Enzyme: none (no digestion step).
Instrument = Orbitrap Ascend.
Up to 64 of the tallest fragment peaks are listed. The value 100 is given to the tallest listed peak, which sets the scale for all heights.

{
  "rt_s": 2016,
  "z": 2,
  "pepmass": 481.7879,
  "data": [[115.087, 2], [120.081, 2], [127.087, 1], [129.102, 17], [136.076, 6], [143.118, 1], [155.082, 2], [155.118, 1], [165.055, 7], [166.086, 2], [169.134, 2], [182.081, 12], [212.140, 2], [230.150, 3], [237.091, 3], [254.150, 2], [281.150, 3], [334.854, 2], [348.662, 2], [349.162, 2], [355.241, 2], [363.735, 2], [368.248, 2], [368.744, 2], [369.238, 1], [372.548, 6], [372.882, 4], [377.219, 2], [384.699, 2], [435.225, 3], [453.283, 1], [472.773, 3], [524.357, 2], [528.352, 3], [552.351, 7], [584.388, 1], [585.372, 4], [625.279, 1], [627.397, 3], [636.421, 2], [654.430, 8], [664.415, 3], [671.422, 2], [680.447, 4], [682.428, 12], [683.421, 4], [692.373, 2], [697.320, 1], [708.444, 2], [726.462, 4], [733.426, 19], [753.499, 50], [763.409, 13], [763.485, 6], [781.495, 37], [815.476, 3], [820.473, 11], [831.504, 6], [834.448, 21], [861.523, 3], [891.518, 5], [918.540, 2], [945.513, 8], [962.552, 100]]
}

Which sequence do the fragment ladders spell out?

The precursor at m/z 481.7879 with charge 2+ has a neutral mass of 961.561 Da.

y-ion ladder, read starting at the C-terminus, from H2O plus a proton (19.018):
y1 182.081: +163.063 = Y
y2 281.150: +99.069 = V
y4 435.225: +154.075 = a gap consistent with G + P
y ion 733.426: +298.201 = unidentified residues
y ion 861.523: +128.097 = K
Mass difference, last y ion to MH+: 101.05 = T

b series, N-terminal residue first, counted from a proton (1.007):
b2 230.150: +229.143 = a gap consistent with K + T
b ion 528.352: +298.202 = unidentified residues
b ion 585.372: +57.020 = G
b ion 682.428: +97.056 = P
b ion 781.495: +99.067 = V
Last b ion to whole peptide (MH+, less water): 163.06 = Y

Reading, N- to C-terminus: TK(298.202 Da)GPVY (unresolved stretches are given as masses).

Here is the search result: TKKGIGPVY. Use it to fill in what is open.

The gap of 298.202 is KGI, calculated 298.200.
The whole peptide comes to 961.560 Da, against 961.561 measured.

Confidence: firm
Assigned peaks: 136.076 (Imm-Y), 182.081 (y1), 212.140 (b2-H2O), 230.150 (b2), 254.150 (internal-GPV), 281.150 (y2), 435.225 (y4), 528.352 (b5), 585.372 (b6), 654.430 (a7), 664.415 (b7-H2O), 682.428 (b7), 733.426 (y7), 753.499 (a8), 763.485 (b8-H2O), 781.495 (b8), 861.523 (y8)